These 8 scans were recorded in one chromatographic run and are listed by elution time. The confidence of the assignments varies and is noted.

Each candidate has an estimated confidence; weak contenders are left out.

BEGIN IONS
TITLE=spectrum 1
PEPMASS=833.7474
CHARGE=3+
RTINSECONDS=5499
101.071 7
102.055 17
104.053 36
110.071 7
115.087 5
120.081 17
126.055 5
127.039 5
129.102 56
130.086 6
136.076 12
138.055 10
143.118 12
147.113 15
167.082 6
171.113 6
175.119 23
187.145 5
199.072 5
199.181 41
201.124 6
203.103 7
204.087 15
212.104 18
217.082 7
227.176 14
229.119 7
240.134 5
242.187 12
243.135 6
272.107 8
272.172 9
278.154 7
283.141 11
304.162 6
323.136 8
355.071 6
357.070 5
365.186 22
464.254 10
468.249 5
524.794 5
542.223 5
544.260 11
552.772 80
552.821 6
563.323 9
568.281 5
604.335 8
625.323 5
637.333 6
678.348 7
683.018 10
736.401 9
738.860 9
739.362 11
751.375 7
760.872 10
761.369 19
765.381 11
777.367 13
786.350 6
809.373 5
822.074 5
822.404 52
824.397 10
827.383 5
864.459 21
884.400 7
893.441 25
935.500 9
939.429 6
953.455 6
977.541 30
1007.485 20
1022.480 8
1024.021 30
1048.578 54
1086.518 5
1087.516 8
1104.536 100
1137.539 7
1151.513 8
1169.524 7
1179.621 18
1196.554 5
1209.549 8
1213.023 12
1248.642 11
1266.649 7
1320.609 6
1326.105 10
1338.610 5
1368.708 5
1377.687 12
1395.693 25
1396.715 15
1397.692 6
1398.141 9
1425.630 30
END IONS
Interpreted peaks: -
Top hit: unidentified
Precursor neutral mass: 2498.220 Da

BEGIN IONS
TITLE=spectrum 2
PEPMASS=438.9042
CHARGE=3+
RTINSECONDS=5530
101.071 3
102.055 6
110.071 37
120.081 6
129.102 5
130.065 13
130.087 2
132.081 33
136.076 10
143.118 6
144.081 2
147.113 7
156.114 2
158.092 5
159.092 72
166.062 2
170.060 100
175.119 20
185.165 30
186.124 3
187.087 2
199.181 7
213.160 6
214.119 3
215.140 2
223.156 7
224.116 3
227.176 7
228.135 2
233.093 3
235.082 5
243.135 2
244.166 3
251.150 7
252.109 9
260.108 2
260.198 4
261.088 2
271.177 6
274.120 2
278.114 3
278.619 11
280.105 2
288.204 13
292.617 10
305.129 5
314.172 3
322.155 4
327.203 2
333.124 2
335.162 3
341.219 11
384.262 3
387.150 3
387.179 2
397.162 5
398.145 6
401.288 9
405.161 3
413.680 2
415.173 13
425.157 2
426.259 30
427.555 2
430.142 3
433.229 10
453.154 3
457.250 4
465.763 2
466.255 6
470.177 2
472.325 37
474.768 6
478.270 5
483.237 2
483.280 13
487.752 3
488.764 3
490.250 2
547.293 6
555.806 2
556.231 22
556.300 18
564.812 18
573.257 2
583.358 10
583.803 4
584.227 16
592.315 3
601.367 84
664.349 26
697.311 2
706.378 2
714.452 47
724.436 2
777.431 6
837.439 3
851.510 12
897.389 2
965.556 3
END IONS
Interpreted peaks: -
Top hit: no confident match
Precursor neutral mass: 1313.691 Da

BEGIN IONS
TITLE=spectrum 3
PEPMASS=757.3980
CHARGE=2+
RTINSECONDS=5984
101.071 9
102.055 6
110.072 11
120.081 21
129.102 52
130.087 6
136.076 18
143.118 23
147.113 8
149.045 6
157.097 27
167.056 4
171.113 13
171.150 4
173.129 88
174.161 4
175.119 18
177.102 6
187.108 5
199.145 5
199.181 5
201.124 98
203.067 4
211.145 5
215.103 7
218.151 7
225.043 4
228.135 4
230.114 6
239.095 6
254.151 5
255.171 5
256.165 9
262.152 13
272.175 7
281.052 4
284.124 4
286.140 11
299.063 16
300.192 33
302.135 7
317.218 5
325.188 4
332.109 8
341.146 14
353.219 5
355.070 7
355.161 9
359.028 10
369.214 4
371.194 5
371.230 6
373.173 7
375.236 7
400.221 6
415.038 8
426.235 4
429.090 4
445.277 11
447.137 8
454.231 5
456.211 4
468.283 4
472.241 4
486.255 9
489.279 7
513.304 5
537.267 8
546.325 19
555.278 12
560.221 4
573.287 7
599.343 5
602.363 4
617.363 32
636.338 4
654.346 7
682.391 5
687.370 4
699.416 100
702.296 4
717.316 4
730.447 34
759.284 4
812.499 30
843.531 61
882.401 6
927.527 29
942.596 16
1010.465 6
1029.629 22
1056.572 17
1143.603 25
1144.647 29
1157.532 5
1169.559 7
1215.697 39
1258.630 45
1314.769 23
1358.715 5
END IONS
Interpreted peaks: -
Top hit: no confident match
Precursor neutral mass: 1512.781 Da

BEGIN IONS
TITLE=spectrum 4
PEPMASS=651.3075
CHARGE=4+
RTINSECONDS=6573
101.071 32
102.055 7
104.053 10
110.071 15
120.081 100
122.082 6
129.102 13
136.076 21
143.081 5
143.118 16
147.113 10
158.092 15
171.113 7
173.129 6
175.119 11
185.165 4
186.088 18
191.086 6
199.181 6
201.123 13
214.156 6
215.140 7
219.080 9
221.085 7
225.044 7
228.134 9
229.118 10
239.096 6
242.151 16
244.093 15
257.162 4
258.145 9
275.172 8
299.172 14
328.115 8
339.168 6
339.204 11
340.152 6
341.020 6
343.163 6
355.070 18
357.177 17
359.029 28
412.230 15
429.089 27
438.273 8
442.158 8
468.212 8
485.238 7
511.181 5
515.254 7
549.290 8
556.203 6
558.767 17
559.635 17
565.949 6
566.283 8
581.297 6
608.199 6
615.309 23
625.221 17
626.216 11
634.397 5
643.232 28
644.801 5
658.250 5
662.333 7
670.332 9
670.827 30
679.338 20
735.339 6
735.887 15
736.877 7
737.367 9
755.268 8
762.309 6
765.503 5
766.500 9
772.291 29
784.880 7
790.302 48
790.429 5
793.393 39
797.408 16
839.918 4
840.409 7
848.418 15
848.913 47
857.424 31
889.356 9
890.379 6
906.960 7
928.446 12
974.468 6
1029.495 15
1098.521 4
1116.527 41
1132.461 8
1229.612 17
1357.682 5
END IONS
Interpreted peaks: Imm-Q = 101.071, Imm-M = 104.053, Imm-H = 110.071, Imm-F = 120.081, y1-H2O = 129.102, y1 = 147.113, int. IS-CO = 173.129, int. IS = 201.123, int. IQ-CO = 214.156, int. VQ = 228.134, int. DI = 229.118, int. IQ = 242.151, int. QD = 244.093, y2-H2O = 257.162, y2-NH3 = 258.145, y2 = 275.172, b3 = 328.115, int. VQD = 343.163, int. QDI = 357.177, y3 = 412.230, b4 = 442.158, int. QDIQ = 485.238, y8++ = 515.254, y4 = 549.290, b6 = 556.203, y9++ = 558.767, y10++ = 615.309, b7-H2O = 625.221, b7 = 643.232, y11-H2O++ = 670.332, y11-NH3++ = 670.827, y11++ = 679.338, y12++ = 735.887, a8 = 762.309, b8-H2O = 772.291, y13-NH3++ = 784.880, b8 = 790.302, y13++ = 793.393, y6 = 797.408, y14-H2O++ = 848.418, y14-NH3++ = 848.913, y14++ = 857.424, y15++ = 906.960, y7 = 928.446, y8 = 1029.495, y9-H2O = 1098.521, y9 = 1116.527, b11 = 1132.461, y10 = 1229.612, y11 = 1357.682
Top hit: N(deam)PDNGGSFVQDIQISTMFTHHQK (tentative, 60%); or NPDN(deam)GGSFVQDIQISTMFTHHQK (speculative, 30%)
Precursor neutral mass: 2601.201 Da

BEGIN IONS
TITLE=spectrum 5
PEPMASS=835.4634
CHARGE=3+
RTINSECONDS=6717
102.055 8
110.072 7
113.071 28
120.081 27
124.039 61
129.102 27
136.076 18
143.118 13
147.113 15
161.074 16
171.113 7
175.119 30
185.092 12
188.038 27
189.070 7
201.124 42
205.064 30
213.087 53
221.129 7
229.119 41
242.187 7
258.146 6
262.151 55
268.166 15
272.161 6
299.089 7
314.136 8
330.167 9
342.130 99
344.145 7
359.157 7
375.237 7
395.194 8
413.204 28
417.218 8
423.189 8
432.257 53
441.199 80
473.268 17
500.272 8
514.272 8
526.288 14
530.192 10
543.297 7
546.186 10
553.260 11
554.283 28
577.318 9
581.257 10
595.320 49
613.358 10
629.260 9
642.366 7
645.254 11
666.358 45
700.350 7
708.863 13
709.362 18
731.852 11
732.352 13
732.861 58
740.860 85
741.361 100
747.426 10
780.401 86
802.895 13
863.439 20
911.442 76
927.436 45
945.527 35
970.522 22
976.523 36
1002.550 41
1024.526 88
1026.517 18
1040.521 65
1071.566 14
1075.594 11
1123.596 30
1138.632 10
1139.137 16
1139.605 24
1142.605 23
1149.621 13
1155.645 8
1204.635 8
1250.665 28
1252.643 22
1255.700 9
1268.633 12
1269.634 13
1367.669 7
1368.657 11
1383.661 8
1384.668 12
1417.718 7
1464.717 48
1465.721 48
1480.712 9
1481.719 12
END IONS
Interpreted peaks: -
Top hit: none found
Precursor neutral mass: 2503.368 Da

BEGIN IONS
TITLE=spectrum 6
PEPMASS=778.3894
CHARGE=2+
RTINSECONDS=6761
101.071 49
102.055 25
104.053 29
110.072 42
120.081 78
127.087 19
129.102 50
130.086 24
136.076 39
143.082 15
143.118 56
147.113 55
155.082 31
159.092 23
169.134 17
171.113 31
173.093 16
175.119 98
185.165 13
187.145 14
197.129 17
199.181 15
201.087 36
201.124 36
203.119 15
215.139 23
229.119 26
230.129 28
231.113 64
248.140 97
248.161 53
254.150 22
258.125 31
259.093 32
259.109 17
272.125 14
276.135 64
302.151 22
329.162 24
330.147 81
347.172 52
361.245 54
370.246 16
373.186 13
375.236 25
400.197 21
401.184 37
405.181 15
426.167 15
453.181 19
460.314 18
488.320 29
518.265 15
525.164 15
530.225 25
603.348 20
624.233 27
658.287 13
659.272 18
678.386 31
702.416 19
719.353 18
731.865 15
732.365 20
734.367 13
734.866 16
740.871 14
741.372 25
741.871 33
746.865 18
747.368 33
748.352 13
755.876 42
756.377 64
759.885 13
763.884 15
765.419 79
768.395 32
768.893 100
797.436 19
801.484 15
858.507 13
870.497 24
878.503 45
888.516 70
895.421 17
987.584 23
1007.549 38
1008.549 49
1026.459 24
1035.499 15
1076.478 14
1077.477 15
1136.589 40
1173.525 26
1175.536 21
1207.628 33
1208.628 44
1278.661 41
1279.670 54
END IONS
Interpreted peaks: a1 = 102.055, Imm-M = 104.053, Imm-F = 120.081, y1-H2O = 129.102, y1-NH3 = 130.086, y1 = 147.113, y2 = 248.161, b2-H2O = 259.109, int. AAE = 272.125, b3-H2O = 330.147, y3 = 361.245, b4-H2O = 401.184, int. SSMV = 405.181, y4 = 460.314, b5-H2O = 530.225, b6-H2O = 659.272, y6 = 678.386, y7 = 765.419, parent-H2O++ = 768.893, y8 = 878.503, y9 = 1007.549, y9 isotope = 1008.549, y10 = 1136.589, y11 = 1207.628, y11 isotope = 1208.628, y12 = 1278.661, y12 isotope = 1279.670
Top hit: EFAAEEISSMVLTK at M+1 (firm, 99%)
Calculated mass: 1553.7647 Da | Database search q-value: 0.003 | Precursor neutral mass: 1554.764 Da (M+1 peak) | Order not shown by the fragments: E1-F2, S9-M10

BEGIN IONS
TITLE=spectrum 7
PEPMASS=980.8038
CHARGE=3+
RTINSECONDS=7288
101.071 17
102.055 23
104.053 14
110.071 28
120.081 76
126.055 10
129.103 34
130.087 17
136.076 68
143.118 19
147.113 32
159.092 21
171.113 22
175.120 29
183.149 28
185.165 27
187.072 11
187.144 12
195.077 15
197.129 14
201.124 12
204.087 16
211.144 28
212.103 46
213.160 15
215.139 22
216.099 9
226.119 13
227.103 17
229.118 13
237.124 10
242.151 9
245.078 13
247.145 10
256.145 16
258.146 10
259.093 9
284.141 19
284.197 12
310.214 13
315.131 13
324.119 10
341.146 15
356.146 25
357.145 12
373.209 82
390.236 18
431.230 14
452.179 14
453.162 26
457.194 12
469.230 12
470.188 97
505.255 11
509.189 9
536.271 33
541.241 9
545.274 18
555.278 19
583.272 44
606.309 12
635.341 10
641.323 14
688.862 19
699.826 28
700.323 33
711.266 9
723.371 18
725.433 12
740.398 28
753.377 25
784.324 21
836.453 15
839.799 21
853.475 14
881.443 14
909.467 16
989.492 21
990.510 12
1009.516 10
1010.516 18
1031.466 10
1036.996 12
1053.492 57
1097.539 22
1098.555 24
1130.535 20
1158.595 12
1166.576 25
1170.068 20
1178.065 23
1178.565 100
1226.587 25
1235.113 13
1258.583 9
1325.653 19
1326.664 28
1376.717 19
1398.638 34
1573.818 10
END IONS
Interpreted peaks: Imm-E = 102.055, Imm-F = 120.081, y1-H2O = 129.103, y1-NH3 = 130.087, y1 = 147.113, Imm-W = 159.092, b2-NH3 = 195.077, b2 = 212.103, int. TGV = 258.146, int. AGAD = 315.131, b3-NH3 = 324.119, b3 = 341.146, y3-NH3 = 373.209, y3 = 390.236, y4 = 505.255, y5 = 606.309, y6 = 753.377, y8 = 909.467, y9 = 1010.516, y10 = 1097.539, y11 = 1226.587, y12 = 1325.653, y12 isotope = 1326.664
Top hit: NPEDIPWAEAGADFVVESTGVFTDKDK at M+3 (good, 90%)
Calculated mass: 2936.3716 Da | Precursor neutral mass: 2939.390 Da (M+3 peak) | Order not shown by the fragments: N1-P2, D4-V15, G20-V21, K25-D26

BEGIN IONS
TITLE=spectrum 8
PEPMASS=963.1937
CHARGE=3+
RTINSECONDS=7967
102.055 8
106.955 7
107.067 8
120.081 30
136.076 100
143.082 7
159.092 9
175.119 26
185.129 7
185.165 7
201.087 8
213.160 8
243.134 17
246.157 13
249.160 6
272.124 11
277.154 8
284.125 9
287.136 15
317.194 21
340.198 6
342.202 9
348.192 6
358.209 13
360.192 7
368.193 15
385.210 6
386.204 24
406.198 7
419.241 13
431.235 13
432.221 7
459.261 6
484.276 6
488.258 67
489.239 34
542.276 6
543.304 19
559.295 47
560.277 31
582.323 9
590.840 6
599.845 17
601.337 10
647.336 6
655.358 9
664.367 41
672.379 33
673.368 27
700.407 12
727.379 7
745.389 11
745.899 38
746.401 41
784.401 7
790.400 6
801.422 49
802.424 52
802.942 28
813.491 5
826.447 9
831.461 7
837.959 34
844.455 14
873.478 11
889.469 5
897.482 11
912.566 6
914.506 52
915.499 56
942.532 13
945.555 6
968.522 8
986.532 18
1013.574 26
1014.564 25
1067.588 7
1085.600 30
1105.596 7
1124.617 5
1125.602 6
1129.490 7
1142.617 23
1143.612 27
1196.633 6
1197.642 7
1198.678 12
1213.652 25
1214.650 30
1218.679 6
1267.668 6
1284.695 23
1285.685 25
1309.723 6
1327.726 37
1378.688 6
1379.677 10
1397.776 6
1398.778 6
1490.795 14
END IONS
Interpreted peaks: Imm-E = 102.055, Imm-Y = 136.076, int. AA = 143.082, y1 = 175.119, int. LA = 185.129, int. VL-CO = 185.165, int. AE = 201.087, int. VL = 213.160, int. LE = 243.134, y2 = 246.157, int. YL-CO = 249.160, int. AAE = 272.124, int. YL = 277.154, y3 = 317.194, int. VLE = 342.202, int. YLA = 348.192, int. PVY = 360.192, int. LAAE = 385.210, int. LEY = 406.198, y4 = 431.235, y5 = 488.258, y6 = 559.295, y7-NH3 = 655.358, y7 = 672.379, y8-NH3 = 784.401, y8 = 801.422, b9-H2O = 826.447, b9 = 844.455, b10-H2O = 897.482, y9 = 914.506, b10 = 915.499, b11-H2O = 968.522, b11 = 986.532, y10 = 1013.574, b12-H2O = 1067.588, b12 = 1085.600, y11 = 1142.617, y11 isotope = 1143.612, y12-NH3 = 1196.633, y12-NH3 isotope = 1197.642, b13 = 1198.678, y12 = 1213.652, y12 isotope = 1214.650, y13-NH3 = 1267.668, y13 = 1284.695, b14-H2O = 1309.723, b14 = 1327.726, y14 = 1397.776, y14 isotope = 1398.778, b15 = 1490.795
Top hit: VGSGAPVYLAAVLEYLAAEVLELAGNAAR (good, 90%)
Calculated mass: 2886.5491 Da | Precursor neutral mass: 2886.559 Da | Order not shown by the fragments: V1-L9

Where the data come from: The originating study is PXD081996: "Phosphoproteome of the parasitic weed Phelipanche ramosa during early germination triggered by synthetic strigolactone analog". Sample conditions: organism: Phelipanche ramosa; material: seeds. Proteins were proteolysed with trypsin. Mass spectrometer Orbitrap Exploris 240, fragmentation HCD.